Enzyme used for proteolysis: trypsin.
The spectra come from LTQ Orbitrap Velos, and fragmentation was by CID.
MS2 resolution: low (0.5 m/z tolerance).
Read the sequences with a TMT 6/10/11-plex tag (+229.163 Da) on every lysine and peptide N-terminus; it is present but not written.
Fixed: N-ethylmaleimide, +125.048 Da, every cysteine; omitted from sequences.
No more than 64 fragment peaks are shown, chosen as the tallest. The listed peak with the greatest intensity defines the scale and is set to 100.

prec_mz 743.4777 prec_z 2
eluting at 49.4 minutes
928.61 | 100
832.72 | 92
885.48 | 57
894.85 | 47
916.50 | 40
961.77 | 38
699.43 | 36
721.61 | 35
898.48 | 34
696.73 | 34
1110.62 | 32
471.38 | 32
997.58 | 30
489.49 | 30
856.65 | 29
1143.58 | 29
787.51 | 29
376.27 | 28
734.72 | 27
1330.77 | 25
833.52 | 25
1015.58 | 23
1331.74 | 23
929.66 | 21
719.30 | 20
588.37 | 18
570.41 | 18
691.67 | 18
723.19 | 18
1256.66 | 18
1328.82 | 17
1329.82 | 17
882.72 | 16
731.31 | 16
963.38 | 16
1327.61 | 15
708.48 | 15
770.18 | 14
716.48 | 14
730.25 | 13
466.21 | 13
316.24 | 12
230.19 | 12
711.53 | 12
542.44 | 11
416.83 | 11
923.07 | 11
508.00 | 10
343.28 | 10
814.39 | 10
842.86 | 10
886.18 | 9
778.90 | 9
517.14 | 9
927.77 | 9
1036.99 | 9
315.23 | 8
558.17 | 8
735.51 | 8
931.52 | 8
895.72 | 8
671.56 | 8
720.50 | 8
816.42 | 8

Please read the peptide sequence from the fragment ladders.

A precursor at m/z 743.4777 with charge 2+ means a neutral mass of 1484.941 Da.

y ions: C-terminus first, starting mass water plus a proton (19.018):
y1 376.27: +357.25 = K(+229.16)
y2 489.49: +113.22 = L/I
y3 588.37: +98.88 = V
y4 716.48: +128.11 = Q
y5 787.51: +71.03 = A
y6 916.50: +128.99 = E
y7 1015.58: +99.08 = V
y8 1143.58: +128.00 = Q
Final y -> MH+: 342.37 = L/I with the terminal +229.16

Starting from a proton (1.007), the b series reads from the N-terminus:
b1 343.28: +342.27 = L/I with the terminal +229.16
b3 570.41: +227.13 = a gap consistent with A + R, or L/I + N, or Q + V
b4 699.43: +129.02 = E
b6 898.48: +199.05 = a gap consistent with A + Q
b7 997.58: +99.10 = V
b8 1110.62: +113.04 = L/I
Last b -> MH+ - H2O (whole peptide): 357.32 = K(+229.16)

LQVEAQVLK matches; calculated mass 1484.933 Da. The masses do not tell L from I, so that choice is not read from the ladders.

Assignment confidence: 0.99
Ions assigned:
| m/z | ion |
|---|---|
| 916.50 | y6 |
| 699.43 | b4 |
| 898.48 | b6 |
| 1110.62 | b8 |
| 471.38 | b2 or y2-H2O |
| 997.58 | b7 |
| 489.49 | y2 |
| 1143.58 | y8 |
| 787.51 | y5 |
| 376.27 | y1 |
| 734.72 | parent-H2O 2+ |
| 1015.58 | y7 |
| 588.37 | y3 |
| 570.41 | b3 |
| 716.48 | y4 |
| 542.44 | a3 |
| 343.28 | b1 |
| 315.23 | a1 |
| 671.56 | a4 |